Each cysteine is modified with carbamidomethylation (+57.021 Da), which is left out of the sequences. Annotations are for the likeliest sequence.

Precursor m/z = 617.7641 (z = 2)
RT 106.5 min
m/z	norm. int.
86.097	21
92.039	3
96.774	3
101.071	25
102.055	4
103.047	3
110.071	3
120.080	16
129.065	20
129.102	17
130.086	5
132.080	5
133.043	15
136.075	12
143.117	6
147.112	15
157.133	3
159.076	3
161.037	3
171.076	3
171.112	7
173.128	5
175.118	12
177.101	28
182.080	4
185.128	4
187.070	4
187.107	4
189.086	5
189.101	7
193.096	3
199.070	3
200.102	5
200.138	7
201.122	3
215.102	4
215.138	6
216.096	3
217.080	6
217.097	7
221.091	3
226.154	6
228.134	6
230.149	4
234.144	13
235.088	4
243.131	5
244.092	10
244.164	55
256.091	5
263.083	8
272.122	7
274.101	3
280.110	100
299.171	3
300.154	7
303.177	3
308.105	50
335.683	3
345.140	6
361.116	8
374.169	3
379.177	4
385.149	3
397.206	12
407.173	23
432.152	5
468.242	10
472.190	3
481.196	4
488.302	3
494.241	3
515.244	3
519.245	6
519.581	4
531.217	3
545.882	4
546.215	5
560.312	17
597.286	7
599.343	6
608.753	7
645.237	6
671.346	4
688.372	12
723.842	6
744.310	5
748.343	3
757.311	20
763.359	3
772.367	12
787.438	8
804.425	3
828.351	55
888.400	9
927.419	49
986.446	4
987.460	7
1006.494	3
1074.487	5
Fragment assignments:
* 280.110 = a2+
* 828.351 = y7+
* 308.105 = b2+
* 927.419 = y8+
* 407.173 = b3+
* 757.311 = y6+
* 129.102 = y1-H2O+
* 120.080 = immonium F
* 133.043 = a1+
* 147.112 = y1+
* 234.144 = y2+
* 397.206 = y3+
* 136.075 = immonium Y
* 468.242 = y4+
* 361.116 = int. ACE
* 171.112 = int. VA
* 608.753 = p-H2O++
* 597.286 = y5+
* 143.117 = int. VA-CO
* 1074.487 = y9+
* 130.086 = y1-NH3+
* 432.152 = int. ACEA
* 379.177 = a3+
* 102.055 = immonium E
Rank 1: CFVACEAYSK (0.99)
Molecular formula: C53H79N13O17S2
Mass error: -1.8 ppm
Residues the ladder does not order: none

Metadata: Recorded for this sample: organism: Synechococcus; treatment: cyanophage infection. The proteins had been digested by trypsin. Acquisition: HCD on Q Exactive.